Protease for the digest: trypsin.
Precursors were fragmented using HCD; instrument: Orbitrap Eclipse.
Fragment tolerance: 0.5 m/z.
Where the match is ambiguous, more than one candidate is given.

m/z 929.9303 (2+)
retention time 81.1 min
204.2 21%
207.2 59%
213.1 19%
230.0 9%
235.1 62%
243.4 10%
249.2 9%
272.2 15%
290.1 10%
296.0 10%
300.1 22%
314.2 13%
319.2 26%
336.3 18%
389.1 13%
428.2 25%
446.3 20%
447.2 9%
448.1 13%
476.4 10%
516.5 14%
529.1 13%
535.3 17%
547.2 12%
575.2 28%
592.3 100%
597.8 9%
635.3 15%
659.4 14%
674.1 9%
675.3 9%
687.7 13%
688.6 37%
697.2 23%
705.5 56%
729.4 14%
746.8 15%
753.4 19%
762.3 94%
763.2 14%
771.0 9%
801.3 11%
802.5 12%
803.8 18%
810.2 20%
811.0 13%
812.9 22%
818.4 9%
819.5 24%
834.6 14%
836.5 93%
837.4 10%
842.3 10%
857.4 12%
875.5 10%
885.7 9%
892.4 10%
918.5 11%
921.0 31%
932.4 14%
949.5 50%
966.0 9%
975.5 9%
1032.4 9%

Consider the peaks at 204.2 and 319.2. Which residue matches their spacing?
That is a gap of 115.0, so it matches aspartate (D) (residue mass 115.0).

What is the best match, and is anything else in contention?
- SFTPDSQFIMIGSEDGK | 99%

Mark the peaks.
204.2: y2, 319.2: y3, 448.1: y4, 535.3: y5, 592.3: y6, 705.5: y7, 836.5: y8, 949.5: y9, 762.3: y14(2+), 812.9: y15(2+), 235.1: b2, 336.3: b3, 635.3: b6, 818.4: y8-H2O, 892.4: b8-H2O, 207.2: a2, 921.0: precursor-H2O(2+), 837.4: y8+i

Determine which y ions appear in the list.
y2, y3, y4, y5, y6, y7, y8, y9, y14 and y15.